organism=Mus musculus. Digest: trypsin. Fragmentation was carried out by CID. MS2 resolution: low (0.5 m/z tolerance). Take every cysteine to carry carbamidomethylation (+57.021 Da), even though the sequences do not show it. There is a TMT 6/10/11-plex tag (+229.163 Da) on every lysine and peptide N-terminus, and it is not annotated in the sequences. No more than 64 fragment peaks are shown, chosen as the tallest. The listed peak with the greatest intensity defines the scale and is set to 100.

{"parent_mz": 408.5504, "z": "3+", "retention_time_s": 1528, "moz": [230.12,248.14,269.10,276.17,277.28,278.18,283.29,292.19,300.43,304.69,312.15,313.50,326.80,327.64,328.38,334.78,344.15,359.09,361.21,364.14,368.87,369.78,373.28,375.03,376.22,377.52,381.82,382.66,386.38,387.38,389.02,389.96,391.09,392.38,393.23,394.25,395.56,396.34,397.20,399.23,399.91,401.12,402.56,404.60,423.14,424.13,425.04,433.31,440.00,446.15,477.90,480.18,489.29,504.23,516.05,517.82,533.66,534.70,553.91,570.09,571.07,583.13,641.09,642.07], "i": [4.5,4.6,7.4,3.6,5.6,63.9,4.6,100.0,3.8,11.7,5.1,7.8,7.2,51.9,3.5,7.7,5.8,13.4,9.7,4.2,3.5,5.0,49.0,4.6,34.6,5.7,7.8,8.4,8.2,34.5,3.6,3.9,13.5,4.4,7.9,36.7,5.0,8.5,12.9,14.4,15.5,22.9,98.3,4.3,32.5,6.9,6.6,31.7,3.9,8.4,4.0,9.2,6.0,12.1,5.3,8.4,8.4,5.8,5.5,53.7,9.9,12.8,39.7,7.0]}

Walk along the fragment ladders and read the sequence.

The neutral mass calculated from the precursor m/z 408.5504 and charge 3+ is 1222.629 Da.

y ladder from the C-terminus, baseline water + proton = 19.018:
y? 423.14: +404.12 = an open gap
y? 570.09: +146.95 = F
y? 641.09: +71.00 = A
Final y -> MH+: 582.55 = an open gap

The b ions, taken from the N-terminus, build up from a proton (1.007):
b1 359.09: +358.08 = E with the terminal +229.16
b2 446.15: +87.06 = S
b3 583.13: +136.98 = H

From these steps alone: ESHAF<404.12>.

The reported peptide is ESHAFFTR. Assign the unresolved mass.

FTR weighs 404.217, for the gap of 404.12.
Total: 1222.630 Da calculated, 1222.629 Da from the precursor.

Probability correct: 0.98
Marked peaks: 423.14: y3 | 570.09: y4 | 641.09: y5 | 433.31: y7^2 | 359.09: b1 | 446.15: b2 | 583.13: b3 | 292.19: b3^2 | 327.64: b4^2 | 401.12: b5^2 | 402.56: precursor-H2O^3 | 424.13: y3 M+1 | 571.07: y4 M+1 | 642.07: y5 M+1